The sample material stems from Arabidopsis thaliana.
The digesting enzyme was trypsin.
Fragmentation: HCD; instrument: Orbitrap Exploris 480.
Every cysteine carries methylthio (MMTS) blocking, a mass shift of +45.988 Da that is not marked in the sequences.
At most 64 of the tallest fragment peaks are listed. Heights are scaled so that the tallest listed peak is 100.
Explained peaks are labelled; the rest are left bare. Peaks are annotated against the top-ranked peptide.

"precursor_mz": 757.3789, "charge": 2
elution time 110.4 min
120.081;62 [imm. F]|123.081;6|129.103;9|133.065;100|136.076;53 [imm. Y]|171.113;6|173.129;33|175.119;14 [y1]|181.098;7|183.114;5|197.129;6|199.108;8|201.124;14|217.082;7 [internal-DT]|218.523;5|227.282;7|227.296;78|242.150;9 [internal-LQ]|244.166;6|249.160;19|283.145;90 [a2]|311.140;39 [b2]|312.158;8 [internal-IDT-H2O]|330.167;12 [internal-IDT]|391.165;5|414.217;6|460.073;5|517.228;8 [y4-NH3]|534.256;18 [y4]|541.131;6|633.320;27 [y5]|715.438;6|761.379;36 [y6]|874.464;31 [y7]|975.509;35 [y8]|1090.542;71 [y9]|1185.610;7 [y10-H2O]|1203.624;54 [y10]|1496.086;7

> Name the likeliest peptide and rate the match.
  FYIDTLQVCPLR, probability 99%